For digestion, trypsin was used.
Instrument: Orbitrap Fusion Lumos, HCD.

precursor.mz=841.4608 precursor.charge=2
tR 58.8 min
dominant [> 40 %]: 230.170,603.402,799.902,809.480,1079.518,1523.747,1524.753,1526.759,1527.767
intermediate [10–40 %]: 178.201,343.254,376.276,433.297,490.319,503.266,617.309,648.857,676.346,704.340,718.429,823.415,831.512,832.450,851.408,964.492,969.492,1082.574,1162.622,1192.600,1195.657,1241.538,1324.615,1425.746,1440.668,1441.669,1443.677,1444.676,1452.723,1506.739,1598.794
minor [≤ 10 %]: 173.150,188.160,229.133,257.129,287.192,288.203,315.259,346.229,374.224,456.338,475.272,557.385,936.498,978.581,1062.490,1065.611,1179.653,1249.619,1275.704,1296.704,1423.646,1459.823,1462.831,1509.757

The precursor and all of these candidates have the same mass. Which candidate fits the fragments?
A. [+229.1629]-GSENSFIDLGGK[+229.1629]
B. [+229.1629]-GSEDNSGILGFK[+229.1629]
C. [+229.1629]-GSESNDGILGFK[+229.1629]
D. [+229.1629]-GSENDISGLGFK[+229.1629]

Best fit: A
b and y ion matches: 19 for A, 5 for B, 7 for C and 7 for D.

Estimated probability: 0.99
Explained peaks:
tag ion: 230.170
b1: 287.192
a2: 346.229
b2: 374.224
y1: 376.276
y2: 433.297
a3: 475.272
y3: 490.319
b3: 503.266
y4: 603.402
b4: 617.309
a5: 676.346
b5: 704.340
y5: 718.429
a6: 823.415
y6: 831.512
parent-18^2: 832.450
b6: 851.408
a7: 936.498
b7: 964.492
y7: 978.581
b8-17: 1062.490
y8: 1065.611
b8: 1079.518
y9-17: 1162.622
y9: 1179.653
b9: 1192.600
b10: 1249.619